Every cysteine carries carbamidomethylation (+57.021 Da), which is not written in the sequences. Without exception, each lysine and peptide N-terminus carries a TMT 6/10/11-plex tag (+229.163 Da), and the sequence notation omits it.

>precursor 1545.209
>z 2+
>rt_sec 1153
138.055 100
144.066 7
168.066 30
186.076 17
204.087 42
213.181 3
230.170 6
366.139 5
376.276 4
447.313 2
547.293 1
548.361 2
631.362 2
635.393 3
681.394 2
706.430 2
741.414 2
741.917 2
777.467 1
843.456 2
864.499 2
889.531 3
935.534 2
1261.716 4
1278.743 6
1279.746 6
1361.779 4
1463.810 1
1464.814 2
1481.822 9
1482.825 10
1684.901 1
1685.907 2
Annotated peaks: {"376.276": "y1+", "447.313": "y2+", "548.361": "y3+", "635.393": "y4+", "706.430": "y5+", "777.467": "y6+", "864.499": "y7+", "935.534": "y8+", "138.055": "oxonium HexNAc fragment", "144.066": "oxonium HexNAc fragment", "168.066": "oxonium HexNAc-2H2O", "186.076": "oxonium HexNAc-H2O", "204.087": "oxonium HexNAc", "366.139": "oxonium HexHexNAc", "741.414": "Y1++", "1278.743": "Y0+", "1481.822": "Y1+", "1684.901": "Y2+", "230.170": "whole tag", "741.917": "Y1++ 13C", "1279.746": "Y0+ 13C", "1482.825": "Y1+ 13C", "1685.907": "Y2+ 13C"}
Putative peptide: NASAASTAK, glycosylated (about 1810 Da of glycan, composition uncertain), taking the precursor as the M+1 isotope peak
Reliability: good, 90%
Measured neutral mass: 3088.403 Da

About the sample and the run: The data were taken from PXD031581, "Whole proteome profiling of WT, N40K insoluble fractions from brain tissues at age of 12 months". Species sampled: Mus musculus. Hippocampus extracted with RIPA; insoluble pellet in 8 M urea/2% SDS, in-gel digestion, TMT labeling, basic pH RP-HPLC into 80 fractions, 2.5 h C18 nanoLC gradient, Q Exactive HF data-dependent MS/MS. Experimental condition: run type: fraction series; material: hippocampus; time: 12 months of age; extract: RIPA-insoluble fraction (8 M urea, 2% SDS); tmt mix: wild type and N40K transgenic; fraction: 34. Digestion: trypsin. How were the spectra acquired? On Q Exactive HF, using HCD.